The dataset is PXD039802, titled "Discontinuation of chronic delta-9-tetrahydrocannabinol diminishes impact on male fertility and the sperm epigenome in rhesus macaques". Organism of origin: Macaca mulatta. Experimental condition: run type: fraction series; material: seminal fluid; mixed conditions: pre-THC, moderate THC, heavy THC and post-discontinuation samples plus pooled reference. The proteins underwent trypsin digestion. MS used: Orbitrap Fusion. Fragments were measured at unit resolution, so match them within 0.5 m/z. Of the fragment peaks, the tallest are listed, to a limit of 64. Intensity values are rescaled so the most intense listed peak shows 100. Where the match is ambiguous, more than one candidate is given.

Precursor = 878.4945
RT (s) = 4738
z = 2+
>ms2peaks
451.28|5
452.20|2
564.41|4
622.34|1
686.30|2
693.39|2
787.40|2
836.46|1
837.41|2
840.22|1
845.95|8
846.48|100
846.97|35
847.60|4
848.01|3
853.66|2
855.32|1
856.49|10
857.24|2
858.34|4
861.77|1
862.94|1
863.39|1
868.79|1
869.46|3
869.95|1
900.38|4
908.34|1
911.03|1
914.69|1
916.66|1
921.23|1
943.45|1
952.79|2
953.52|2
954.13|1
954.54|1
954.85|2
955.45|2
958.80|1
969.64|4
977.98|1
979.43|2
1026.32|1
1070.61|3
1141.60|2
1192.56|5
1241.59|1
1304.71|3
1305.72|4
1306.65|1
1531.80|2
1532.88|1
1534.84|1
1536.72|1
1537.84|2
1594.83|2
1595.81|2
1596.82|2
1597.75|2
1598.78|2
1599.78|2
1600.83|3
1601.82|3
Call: (tmtpro)-M(ox)YATIYELK(tmtpro) (0.99)
Mods: a TMTpro tag on the N-terminus, oxidation on M1 and a TMTpro tag on K9; Formula: C69[13C]14H132N12[15N]4O22S; Theoretical neutral mass: 1754.9774 Da; Precursor mass error: -1.7 ppm; Matched intensity: 17%; Bonds covered: 7 of 8; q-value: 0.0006; Neutral mass: 1754.974 Da; Residues the ladder does not order: Y2-A3
Identified fragments:
- 856.49: y4
- 1192.56: b7
- 451.28: y1
- 1305.72: b8
- 900.38: b5
- 969.64: y5
- 564.41: y2
- 1070.61: y6
- 869.46: p-H2O^2
- 1304.71: y8
- 693.39: y3
- 787.40: b4
- 1306.65: b8 M+1